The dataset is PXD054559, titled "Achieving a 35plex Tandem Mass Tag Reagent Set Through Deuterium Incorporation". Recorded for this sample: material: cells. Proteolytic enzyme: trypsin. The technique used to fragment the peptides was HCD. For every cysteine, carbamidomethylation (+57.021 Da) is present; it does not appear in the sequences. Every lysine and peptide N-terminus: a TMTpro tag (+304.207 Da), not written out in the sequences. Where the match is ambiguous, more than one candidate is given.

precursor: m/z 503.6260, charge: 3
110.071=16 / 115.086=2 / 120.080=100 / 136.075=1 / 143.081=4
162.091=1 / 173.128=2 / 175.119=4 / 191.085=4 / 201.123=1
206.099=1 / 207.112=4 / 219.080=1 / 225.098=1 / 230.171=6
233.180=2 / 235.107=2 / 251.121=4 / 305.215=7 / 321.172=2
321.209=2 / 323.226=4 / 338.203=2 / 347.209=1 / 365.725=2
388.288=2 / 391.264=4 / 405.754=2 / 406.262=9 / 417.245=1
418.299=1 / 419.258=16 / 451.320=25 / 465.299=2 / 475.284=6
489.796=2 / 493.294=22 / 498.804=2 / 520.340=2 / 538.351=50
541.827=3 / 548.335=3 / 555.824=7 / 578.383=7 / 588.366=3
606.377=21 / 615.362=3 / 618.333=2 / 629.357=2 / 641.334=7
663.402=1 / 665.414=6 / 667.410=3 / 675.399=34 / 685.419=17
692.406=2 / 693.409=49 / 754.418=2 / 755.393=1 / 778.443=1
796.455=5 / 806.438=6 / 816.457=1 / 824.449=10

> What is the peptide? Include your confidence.
- TSLSMFSK	secure, 99%

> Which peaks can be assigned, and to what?
y1 (451.32), y2 (538.35), y3 (685.42), y4 (816.46), b1 (406.26), b2 (493.29), b3 (606.38), b4 (693.41), b5 (824.45), y2-18 (520.34), y3-18 (667.41), b2-18 (475.28), b3-18 (588.37), b4-18 (675.40), b5-18 (806.44), a2 (465.30), a3 (578.38), a4 (665.41), a5 (796.46), int. SL-28 (173.13), int. SM-28 (191.09), int. SL (201.12), int. FS-28 (207.11), int. SM (219.08), int. FS (235.11), immonium F (120.08), whole tag (305.22)

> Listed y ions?
y1, y2, y3 and y4.

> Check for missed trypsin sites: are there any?
Zero.